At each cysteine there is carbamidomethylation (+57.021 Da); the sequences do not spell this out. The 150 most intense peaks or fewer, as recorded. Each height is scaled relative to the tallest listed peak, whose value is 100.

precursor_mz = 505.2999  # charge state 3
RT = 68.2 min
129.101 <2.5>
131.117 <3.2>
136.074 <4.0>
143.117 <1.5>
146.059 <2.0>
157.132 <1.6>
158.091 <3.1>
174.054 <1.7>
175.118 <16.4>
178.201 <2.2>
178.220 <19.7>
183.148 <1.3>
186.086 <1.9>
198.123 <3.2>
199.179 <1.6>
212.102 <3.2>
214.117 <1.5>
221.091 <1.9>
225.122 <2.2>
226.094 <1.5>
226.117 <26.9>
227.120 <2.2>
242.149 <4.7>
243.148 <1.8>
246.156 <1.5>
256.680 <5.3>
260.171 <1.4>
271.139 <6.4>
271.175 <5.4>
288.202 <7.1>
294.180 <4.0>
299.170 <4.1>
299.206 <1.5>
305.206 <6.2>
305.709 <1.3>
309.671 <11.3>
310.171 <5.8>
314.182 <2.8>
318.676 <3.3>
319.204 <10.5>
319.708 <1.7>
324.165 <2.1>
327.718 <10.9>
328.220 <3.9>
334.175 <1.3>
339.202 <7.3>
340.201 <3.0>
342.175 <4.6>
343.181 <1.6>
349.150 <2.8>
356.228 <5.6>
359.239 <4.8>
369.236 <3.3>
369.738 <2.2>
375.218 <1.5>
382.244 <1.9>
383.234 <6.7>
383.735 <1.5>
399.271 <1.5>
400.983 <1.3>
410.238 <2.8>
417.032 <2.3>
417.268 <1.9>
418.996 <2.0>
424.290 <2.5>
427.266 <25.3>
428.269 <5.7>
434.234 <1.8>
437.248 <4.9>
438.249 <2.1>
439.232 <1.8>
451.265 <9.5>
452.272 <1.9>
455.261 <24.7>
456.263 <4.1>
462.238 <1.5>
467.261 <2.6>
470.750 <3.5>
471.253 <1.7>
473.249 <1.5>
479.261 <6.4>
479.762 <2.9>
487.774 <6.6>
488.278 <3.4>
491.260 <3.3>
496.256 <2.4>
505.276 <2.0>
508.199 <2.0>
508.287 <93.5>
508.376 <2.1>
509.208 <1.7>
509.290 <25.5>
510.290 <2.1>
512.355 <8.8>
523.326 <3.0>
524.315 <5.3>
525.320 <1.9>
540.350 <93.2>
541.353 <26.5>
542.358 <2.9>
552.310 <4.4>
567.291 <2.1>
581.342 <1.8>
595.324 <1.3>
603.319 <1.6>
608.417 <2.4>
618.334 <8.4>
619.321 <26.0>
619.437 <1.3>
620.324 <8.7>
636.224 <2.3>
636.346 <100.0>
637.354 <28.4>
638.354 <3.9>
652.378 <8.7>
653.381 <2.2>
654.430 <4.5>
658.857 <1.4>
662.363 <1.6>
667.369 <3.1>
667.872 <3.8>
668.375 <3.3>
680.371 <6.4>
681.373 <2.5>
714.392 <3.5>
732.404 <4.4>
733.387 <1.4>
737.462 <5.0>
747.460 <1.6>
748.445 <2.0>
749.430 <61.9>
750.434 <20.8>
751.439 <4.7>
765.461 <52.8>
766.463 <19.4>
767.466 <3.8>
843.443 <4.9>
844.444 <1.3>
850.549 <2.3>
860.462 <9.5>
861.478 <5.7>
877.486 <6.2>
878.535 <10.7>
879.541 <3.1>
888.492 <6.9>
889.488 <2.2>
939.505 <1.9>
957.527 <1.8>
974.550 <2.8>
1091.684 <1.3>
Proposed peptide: IK(gg)AIPQLQGYLR (firm)
Theoretical neutral mass: 1512.8776 Da | Precursor error: +0.1 ppm | Share of listed intensity explained: 74% | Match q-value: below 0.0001 | Protein: Large ribosomal subunit protein eL6 (RPL6, Q02878) | Observed mass: 1512.878 Da | Order not shown by the fragments: I1-K2
Peaks accounted for:
- imm(Y), 136.074
- y1-NH3, 158.091
- y1, 175.118
- int QG, 186.086
- int PQ-CO, 198.123
- int GY, 221.091
- int PQ, 226.117
- int PQ+i, 227.120
- int QL, 242.149
- y2-NH3, 271.175
- y2, 288.202
- int LQG, 299.170
- int K(gg)A, 314.182
- y5(2+), 318.676
- b5(2+), 319.204
- b5(2+)+i, 319.708
- int GYL, 334.175
- b2-NH3, 339.202
- int QGY, 349.150
- b2, 356.228
- y6(2+), 375.218
- b6(2+), 383.234
- b6(2+)+i, 383.735
- a3, 399.271
- b3-NH3, 410.238
- b3, 427.266
- b3+i, 428.269
- y3-NH3, 434.234
- y3, 451.265
- y3+i, 452.272
- int PQLQ, 467.261
- y8-NH3(2+), 479.261
- y8-NH3(2+)+i, 479.762
- y8(2+), 487.774
- y8(2+)+i, 488.278
- y4-NH3, 491.260
- y4, 508.287
- y4+i, 509.290
- y4+2i, 510.290
- a4, 512.355
- b4-NH3, 523.326
- int K(gg)AIP, 524.315
- int K(gg)AIP+i, 525.320
- b4, 540.350
- b4+i, 541.353
- b4+2i, 542.358
- y5-NH3, 619.321
- y5-NH3+i, 620.324
- y5, 636.346
- y5+i, 637.354
- y5+2i, 638.354
- y6-NH3, 732.404
- a6, 737.462
- y6, 749.430
- y6+i, 750.434
- y6+2i, 751.439
- b6, 765.461
- b6+i, 766.463
- b6+2i, 767.466
- a7, 850.549
- y7-NH3, 860.462
- y7, 877.486
- b7, 878.535
- b7+i, 879.541

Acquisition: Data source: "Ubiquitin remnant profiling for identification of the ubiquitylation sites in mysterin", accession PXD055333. The sample was prepared from Homo sapiens. Recorded for this sample: strain: HEK293T; material: cells; genotype: mysterin RZ finger mutant (H4509A) overexpression; extract: K-ε-GG ubiquitin remnant peptide enrichment. Proteins were subjected to digestion with trypsin. Fragmentation by HCD; spectra measured on Orbitrap Fusion Lumos.